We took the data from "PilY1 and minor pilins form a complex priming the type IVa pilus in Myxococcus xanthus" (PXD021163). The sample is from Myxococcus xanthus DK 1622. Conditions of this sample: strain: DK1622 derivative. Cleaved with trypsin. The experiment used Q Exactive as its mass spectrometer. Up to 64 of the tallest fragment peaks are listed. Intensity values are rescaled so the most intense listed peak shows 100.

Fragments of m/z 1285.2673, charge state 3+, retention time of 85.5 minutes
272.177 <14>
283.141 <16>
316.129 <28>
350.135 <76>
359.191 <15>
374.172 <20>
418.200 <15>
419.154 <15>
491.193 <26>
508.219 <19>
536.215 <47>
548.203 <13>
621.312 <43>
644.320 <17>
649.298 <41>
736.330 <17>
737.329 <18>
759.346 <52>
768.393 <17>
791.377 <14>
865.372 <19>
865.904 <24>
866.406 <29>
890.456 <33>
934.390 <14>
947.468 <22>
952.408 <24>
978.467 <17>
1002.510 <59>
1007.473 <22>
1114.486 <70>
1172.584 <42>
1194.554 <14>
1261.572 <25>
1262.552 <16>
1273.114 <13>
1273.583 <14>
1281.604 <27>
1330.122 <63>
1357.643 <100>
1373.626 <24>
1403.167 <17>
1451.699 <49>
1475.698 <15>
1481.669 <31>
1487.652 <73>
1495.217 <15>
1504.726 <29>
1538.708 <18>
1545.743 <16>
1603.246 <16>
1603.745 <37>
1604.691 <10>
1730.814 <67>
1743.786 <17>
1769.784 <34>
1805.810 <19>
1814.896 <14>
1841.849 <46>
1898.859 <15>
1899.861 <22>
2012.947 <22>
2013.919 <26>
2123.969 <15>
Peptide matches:
#1 GYEWLSESPPPTHNFVGPQPEFPEEPHFYVDPK, probability 0.99
PTMs: none
Calculated monoisotopic mass: 3852.7736 Da
Precursor mass error: +1.7 ppm
Intensity explained: 59%
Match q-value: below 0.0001
Observed mass: 3852.780 Da
Residues the ladder does not order: G1-E3, P10-H13, N14-V16, P18-Q19, P20-E21, P23-E25, P26-H27, F28-V30, P32-K33
Peak identities: y(3) 359.191, y(6) 768.393, y(8) 1002.510, y(11) 1357.643, y(12) 1504.726, y(14) 1730.814, y(14)++ 865.904, y(16)++ 978.467, y(17) 2012.947, y(24)++ 1403.167, y(25)++ 1451.699, y(26)++ 1495.217, y(28)++ 1603.246, b(3) 350.135, b(4) 536.215, b(5) 649.298, b(6) 736.330, b(7) 865.372, b(8) 952.408, b(13) 1481.669, b(16) 1841.849, b(17) 1898.859, b(19) 2123.969, b(31)++ 1805.810, b(8)-H2O 934.390, a(4) 508.219, internal GPQ 283.141, internal EW 316.129, internal PEF 374.172, internal PHFYV 644.320, internal PEEPHF 737.329, internal PHFYVD 759.346, y(14)++ isotope 866.406, y(28)++ isotope 1603.745, b(17) isotope 1899.861